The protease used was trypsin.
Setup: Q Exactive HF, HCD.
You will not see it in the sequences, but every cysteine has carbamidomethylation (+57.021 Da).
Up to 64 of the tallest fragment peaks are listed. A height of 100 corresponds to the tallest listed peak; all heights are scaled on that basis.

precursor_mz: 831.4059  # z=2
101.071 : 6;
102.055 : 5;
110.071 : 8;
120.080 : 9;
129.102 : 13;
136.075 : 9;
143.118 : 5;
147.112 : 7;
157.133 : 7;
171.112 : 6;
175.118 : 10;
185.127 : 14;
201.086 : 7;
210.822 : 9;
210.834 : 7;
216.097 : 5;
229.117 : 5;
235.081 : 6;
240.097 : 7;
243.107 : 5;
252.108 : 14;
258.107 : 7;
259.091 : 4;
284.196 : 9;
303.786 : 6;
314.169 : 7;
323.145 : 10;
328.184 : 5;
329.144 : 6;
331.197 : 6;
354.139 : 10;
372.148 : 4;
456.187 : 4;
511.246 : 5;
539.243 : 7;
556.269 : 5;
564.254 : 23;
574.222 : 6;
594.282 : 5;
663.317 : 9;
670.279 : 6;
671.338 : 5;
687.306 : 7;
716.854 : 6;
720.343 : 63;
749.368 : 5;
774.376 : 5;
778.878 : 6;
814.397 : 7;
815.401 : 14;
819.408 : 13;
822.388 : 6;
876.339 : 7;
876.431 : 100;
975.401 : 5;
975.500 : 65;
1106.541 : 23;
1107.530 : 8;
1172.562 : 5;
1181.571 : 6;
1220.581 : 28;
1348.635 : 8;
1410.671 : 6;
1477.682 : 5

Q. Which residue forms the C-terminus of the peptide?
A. Arginine, symbol R.

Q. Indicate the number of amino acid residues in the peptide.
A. Length: 16 residues.

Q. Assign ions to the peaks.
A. 101.07 imm(Q) | 102.06 imm(E) | 157.13 a2 | 175.12 y1 | 185.13 b2 | 201.09 internal-AE | 240.10 internal-EQ-H2O | 243.11 internal-QN | 258.11 internal-EQ | 314.17 b3 | 329.14 internal-AEQ | 354.14 internal-EQN-H2O | 372.15 internal-EQN | 539.24 b5-NH3 | 556.27 b5 | 564.25 y5 | 663.32 y6 | 670.28 b6-NH3 | 687.31 b6 | 720.34 y7 | 819.41 y8 | 876.43 y9 | 975.50 y10 | 1106.54 y11 | 1220.58 y12 | 1348.64 y13 | 1477.68 y14

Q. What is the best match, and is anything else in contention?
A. IAEQNMVGVGVGCATR
Est. probability: 99%